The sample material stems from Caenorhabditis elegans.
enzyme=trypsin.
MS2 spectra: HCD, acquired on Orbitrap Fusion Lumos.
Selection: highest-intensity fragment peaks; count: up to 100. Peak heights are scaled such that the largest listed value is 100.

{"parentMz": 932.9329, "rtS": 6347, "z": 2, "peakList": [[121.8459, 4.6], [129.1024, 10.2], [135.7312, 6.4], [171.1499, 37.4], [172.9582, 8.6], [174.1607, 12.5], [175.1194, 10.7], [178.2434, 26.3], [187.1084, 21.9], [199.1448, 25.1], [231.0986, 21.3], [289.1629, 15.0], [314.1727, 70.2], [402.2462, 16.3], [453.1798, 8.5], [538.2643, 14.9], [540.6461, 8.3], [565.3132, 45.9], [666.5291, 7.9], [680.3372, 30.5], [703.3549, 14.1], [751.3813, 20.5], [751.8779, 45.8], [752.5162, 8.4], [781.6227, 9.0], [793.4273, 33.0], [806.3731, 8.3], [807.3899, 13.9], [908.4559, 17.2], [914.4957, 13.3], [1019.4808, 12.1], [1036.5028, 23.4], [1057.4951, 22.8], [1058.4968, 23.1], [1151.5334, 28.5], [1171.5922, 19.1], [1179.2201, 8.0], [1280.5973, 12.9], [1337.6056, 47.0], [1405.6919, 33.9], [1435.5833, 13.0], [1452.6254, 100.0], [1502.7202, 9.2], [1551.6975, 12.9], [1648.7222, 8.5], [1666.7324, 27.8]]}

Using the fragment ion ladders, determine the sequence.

The 2+ precursor at m/z 932.9329 corresponds to a neutral mass of 1863.851 Da.

Series: y; read from: C-terminus; start: water plus a proton (19.018):
y1 175.1194: +156.1016 = R
y2 289.1629: +114.0435 = N
y3 402.2462: +113.0833 = L/I
y4 565.3132: +163.0670 = Y
y5 680.3372: +115.0240 = D
y6 793.4273: +113.0901 = L/I
y7 908.4559: +115.0286 = D
y8 1036.5028: +128.0469 = Q
y9 1151.5334: +115.0306 = D
y ion 1337.6056: +186.0722 = a gap that could be W, or A + D, or E + G
y ion 1452.6254: +115.0198 = a gap consistent with D
y ion 1551.6975: +99.0721 = V
y ion 1666.7324: +115.0349 = D
Final y -> MH+: 198.13 = a gap consistent with V + V

The b series goes from the N-terminus, and its starting value is a proton (1.007):
b2 199.1448: +198.1375 = a gap consistent with V + V
b3 314.1727: +115.0279 = D

What the steps support is <198.1375>DV<115.0198><186.0722>DQDLDYLNR; they leave the rest open. Mass does not tell L from I, so L stands for either.

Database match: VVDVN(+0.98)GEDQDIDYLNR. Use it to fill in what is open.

Gap 198.1375 -> VV (198.137)
Gap 115.0198 -> N(+0.98) (115.027)
Gap 186.0722 -> GE (186.064)
Total: 1863.849 Da calculated, 1863.851 Da from the precursor.

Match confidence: very strong, 99%
Labelled peaks: 171.1499 (a2), 175.1194 (y1), 199.1448 (b2), 289.1629 (y2), 314.1727 (b3), 402.2462 (y3), 565.3132 (y4), 680.3372 (y5), 793.4273 (y6), 908.4559 (y7), 1019.4808 (y8-NH3), 1036.5028 (y8), 1151.5334 (y9), 1280.5973 (y10), 1337.6056 (y11), 1435.5833 (y12-NH3), 1452.6254 (y12), 1551.6975 (y13), 1648.7222 (y14-H2O), 1666.7324 (y14)